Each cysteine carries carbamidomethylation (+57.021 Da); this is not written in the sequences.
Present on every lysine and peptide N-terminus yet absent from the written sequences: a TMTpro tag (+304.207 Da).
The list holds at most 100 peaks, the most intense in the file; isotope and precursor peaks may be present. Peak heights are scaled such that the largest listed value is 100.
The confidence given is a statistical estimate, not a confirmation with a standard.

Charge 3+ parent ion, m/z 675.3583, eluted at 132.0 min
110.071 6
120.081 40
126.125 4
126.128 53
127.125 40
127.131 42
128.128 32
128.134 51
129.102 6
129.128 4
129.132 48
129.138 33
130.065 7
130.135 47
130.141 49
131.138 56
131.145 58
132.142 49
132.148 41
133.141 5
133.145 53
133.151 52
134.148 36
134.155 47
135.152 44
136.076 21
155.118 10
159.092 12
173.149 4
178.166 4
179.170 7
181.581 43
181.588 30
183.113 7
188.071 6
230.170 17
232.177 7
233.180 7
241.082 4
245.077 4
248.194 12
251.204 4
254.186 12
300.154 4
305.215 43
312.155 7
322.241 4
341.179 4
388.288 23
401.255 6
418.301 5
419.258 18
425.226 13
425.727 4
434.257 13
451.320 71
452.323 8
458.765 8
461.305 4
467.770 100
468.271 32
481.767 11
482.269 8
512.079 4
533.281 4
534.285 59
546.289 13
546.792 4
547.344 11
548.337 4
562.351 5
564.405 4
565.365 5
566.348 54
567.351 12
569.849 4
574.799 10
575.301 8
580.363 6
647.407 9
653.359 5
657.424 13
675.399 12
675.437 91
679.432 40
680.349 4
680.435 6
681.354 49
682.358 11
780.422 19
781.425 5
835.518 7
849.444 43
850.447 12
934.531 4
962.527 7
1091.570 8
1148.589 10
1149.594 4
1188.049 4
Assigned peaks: 120.081: Imm-F, 126.125: reporter, 126.128: reporter, 127.125: reporter, 127.131: reporter, 128.128: reporter, 128.134: reporter, 129.128: reporter, 129.132: reporter, 129.138: reporter, 130.135: reporter, 130.141: reporter, 131.138: reporter, 131.145: reporter, 132.142: reporter, 132.148: reporter, 133.141: reporter, 133.145: reporter, 133.151: reporter, 134.148: reporter, 134.155: reporter, 135.152: reporter, 300.154: internal LEG, 305.215: tag ion, 419.258: b1, 451.320: y1, 452.323: y1 isotope, 534.285: b2, 548.337: y2-H2O, 566.348: y2, 567.351: y2 isotope, 653.359: a3, 679.432: y3, 680.435: y3 isotope, 681.354: b3, 682.358: b3 isotope, 780.422: b4, 781.425: b4 isotope, 835.518: y5, 849.444: b5-H3PO4, 850.447: b5-H3PO4 isotope, 962.527: b6-H3PO4, 1091.570: b7-H3PO4, 1148.589: b8-H3PO4, 1149.594: b8-H3PO4 isotope
Matches: {"NDFVS[Phospho]LEGVLDK": "99%"}
Mods: phosphorylation on S5; Molecular formula: C75[13C]14H145N16[15N]4O30P; Monoisotopic mass: 2023.0524 Da; Explained intensity: 67%; Backbone bonds with an ion: 8 of 11; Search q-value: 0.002; Protein: Uncharacterized protein (PF3D7_0108300, Q8I259); Protein positions: 252-263; Residues the ladder does not order: S5-E7, G8-V9

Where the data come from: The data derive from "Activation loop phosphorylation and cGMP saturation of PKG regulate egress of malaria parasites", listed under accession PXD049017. Source organism: Plasmodium falciparum 3D7. Experimental condition: strain: 3D7; material: schizonts; treatment: compound 2 for 2 h then washout for 15 min; extract: phosphopeptides (SMOAC TiO2 and Fe-NTA), high pH reversed-phase fraction; tmt mix: PKG-GFP control, pkg T695A and pkg T695E lines (rapamycin treated), 3 biological x 2 technical replicates; fraction: 4. The proteins had been digested by trypsin. MS/MS on Orbitrap Eclipse, fragmentation by HCD.